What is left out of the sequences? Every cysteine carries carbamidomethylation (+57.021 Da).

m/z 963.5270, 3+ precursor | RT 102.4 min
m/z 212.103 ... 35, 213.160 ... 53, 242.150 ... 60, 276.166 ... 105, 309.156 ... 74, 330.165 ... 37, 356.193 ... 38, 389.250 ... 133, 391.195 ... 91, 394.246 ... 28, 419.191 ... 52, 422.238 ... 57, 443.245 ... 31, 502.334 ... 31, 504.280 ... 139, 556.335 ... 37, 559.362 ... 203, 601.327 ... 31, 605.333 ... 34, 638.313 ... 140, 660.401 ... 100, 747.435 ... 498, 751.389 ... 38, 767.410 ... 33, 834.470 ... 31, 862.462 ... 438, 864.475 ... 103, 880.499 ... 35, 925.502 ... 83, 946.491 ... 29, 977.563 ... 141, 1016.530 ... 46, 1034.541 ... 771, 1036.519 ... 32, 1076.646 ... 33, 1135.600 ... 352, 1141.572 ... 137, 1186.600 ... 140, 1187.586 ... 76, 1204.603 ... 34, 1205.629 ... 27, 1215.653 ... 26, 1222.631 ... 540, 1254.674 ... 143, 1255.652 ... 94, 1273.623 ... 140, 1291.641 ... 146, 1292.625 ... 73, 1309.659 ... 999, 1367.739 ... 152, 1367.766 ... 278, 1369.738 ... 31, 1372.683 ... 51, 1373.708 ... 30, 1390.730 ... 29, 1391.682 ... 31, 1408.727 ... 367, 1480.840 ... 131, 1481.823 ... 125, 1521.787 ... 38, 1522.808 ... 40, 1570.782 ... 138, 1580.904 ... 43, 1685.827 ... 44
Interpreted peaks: y2 +TR (276.166); y3 +L (389.250); y4 +L (502.334); y5 +G (559.362); y6 +T (660.401); y7 +S (747.435); y8 +D (862.462); y10 +AT (1034.541); y11 +T (1135.600); y12 +S (1222.631); y13 +S (1309.659); y14 +V (1408.727); y15 +L (1521.787); b4 (504.280); b5 +P (601.327); b8 +PNI (925.502); b10 +TD (1141.572); b11 +L (1254.674); b12 +L (1367.766); b13 +L (1480.840); y9-NH3 (946.491); y10-H2O (1016.530); y12-H2O (1204.603); y13-H2O (1291.641); y13-NH3 (1292.625); y14-H2O (1390.730); y14-NH3 (1391.682); internal PN (212.103); internal LV (213.160); internal PPN (309.156); internal ITD (330.165); internal KDF (391.195); internal PPNI (422.238); internal PPNITD (638.313)
Best candidate: LKDFPPNITDLLLVSSTATDSTGLLTR [confident, 99%]
Molecular formula: C128H214N32O43; Precursor mass error: +1.7 ppm; Intensity explained: 77%; Bonds covered: 18 of 26; Taxon: Sordaria macrospora; Observed mass: 2887.559 Da; Order taken from the database: L1-F4, P6-I8, T9-D10, A18-T19, T26-R27

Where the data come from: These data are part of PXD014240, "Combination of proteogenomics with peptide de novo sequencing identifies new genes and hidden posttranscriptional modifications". Sample: Sordaria macrospora. Sample conditions: strain: R19027 (wild type); genotype: wild type; genome: PRJNA391581; material: mycelium; time: 7 days; medium: BMM liquid medium; method: trypsin digestion, pH 8. enzyme=trypsin.